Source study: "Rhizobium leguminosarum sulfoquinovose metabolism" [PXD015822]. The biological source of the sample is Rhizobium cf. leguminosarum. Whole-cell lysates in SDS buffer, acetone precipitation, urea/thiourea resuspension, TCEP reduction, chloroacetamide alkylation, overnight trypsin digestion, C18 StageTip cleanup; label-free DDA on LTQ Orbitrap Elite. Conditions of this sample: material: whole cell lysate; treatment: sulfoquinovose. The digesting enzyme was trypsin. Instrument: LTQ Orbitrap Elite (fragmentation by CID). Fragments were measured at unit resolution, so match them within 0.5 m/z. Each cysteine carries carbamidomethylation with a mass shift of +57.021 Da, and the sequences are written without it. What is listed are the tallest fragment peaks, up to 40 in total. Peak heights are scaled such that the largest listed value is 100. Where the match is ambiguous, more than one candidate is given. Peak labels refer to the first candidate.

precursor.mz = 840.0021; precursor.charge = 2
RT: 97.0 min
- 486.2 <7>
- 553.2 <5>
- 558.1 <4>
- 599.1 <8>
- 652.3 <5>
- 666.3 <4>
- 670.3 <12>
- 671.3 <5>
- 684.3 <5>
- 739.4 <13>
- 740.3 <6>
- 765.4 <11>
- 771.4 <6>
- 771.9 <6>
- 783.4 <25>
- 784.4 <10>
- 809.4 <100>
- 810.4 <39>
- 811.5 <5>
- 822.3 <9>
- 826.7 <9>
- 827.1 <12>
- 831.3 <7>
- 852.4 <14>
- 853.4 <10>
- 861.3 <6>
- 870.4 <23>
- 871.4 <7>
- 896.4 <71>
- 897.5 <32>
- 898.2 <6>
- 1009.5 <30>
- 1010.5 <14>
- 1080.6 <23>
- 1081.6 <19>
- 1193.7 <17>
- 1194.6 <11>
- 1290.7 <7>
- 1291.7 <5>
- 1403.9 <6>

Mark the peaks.
b5 486.2, b6 599.1, b7-H2O 652.3, b7 670.3, b7 M+1 671.3, b8-H2O 765.4, b8 783.4, b8 M+1 784.4, y7 809.4, y7 M+1 810.4, b9-H2O 852.4, b9 870.4, b9 M+1 871.4, y8 896.4, y8 M+1 897.5, y9 1009.5, y9 M+1 1010.5, y10 1080.6, y10 M+1 1081.6, y11 1193.7, y11 M+1 1194.6, b13 1290.7, b13 M+1 1291.7

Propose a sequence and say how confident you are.
VTGDIIALSPPLIIEK
Probability: 99%